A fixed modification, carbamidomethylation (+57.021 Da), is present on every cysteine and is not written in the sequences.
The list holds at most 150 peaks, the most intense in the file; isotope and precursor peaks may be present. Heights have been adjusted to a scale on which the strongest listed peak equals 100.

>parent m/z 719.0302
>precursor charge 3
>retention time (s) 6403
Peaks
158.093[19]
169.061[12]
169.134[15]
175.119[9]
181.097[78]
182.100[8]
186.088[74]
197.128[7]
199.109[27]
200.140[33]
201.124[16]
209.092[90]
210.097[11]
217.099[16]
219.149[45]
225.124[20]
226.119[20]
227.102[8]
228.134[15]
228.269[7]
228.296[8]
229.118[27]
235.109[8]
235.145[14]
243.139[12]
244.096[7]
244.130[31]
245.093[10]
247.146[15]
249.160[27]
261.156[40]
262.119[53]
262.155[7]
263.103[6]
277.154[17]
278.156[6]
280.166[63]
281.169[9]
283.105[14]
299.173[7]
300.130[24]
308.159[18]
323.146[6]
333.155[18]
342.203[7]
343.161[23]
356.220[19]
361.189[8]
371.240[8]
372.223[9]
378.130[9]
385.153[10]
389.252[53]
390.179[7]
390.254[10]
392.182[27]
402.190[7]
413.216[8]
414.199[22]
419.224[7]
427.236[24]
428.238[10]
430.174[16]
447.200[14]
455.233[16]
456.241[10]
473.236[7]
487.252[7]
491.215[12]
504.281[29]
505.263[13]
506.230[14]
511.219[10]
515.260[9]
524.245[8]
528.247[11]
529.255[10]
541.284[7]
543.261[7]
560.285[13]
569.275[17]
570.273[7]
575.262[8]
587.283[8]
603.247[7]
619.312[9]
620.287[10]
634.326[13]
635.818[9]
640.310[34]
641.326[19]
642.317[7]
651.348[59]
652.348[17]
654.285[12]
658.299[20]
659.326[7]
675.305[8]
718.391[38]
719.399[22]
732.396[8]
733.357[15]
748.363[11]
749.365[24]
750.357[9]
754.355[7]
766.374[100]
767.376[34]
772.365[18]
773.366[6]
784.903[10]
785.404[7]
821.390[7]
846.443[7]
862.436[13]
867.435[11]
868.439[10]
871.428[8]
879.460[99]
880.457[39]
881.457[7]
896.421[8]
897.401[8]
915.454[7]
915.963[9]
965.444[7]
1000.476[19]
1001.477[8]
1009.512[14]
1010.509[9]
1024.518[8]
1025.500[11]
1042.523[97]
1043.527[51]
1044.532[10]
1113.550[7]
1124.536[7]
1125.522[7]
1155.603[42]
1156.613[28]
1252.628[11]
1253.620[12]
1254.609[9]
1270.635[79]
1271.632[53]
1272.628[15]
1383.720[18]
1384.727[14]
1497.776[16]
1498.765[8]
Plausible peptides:
  EPVFNANIDLYLDFDKNK [secure]
Modified residues: none | Calculated monoisotopic mass: 2154.0633 Da | Mass error: +2.5 ppm | Bond coverage: 14 of 17 | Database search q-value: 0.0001
Peaks accounted for:
158.093: internal-NA-CO
169.134: internal-PV-CO
186.088: internal-NA
197.128: internal-PV
199.109: a2+
200.140: internal-NI-CO
201.124: internal-ID-CO
209.092: b2-H2O+
210.097: b2-H2O+ 13C
219.149: internal-VF-CO
227.102: b2+
228.134: internal-NI
229.118: internal-ID
235.109: internal-DF-CO
244.130: y2-NH3+
247.146: internal-VF
249.160: internal-LY-CO
261.156: y2+
262.119: internal-FN
263.103: internal-DF
277.154: internal-LY
278.156: internal-LY 13C
299.173: internal-ANI
300.130: internal-NAN
308.159: b3-H2O+
333.155: internal-FNA
342.203: internal-IDL
343.161: internal-NID
361.189: internal-VFN
371.240: y3-H2O+
372.223: y3-NH3+
378.130: internal-DFD
389.252: y3+
390.254: y3+ 13C
392.182: internal-DLY
413.216: internal-NANI
414.199: internal-ANID
447.200: internal-FNAN
455.233: b4-H2O+
473.236: b4+
487.252: y4-NH3+
491.215: internal-LDFD
504.281: y4+
506.230: internal-DFDK
569.275: b5-H2O+
587.283: b5+
634.326: y5-NH3+
635.818: y10++
640.310: b6-H2O+
651.348: y5+
652.348: y5+ 13C
748.363: y6-H2O+
754.355: b7-H2O+
766.374: y6+
767.376: y6+ 13C
772.365: b7+
773.366: b7+ 13C
784.903: y13++
785.404: y13++ 13C
862.436: y7-NH3+
867.435: b8-H2O+
868.439: b8-H2O+ 13C
879.460: y7+
880.457: y7+ 13C
881.457: y7+ 13C2
915.454: y15++
915.963: y15++ 13C
1000.476: b9+
1001.477: b9+ 13C
1024.518: y8-H2O+
1025.500: y8-NH3+
1042.523: y8+
1043.527: y8+ 13C
1044.532: y8+ 13C2
1113.550: b10+
1155.603: y9+
1156.613: y9+ 13C
1252.628: y10-H2O+
1270.635: y10+
1271.632: y10+ 13C
1272.628: y10+ 13C2
1383.720: y11+
1384.727: y11+ 13C

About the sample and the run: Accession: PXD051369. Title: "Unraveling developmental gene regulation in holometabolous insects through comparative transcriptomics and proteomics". The sample originates from Bombyx mori. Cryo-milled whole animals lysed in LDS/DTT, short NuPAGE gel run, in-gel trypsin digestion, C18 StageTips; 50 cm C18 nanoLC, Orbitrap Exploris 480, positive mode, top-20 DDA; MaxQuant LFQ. Sample conditions: material: whole animal; time: egg, freshly laid (white); stage: egg. Protease used: trypsin. Fragmentation was carried out by HCD, with Orbitrap Exploris 480 as the instrument.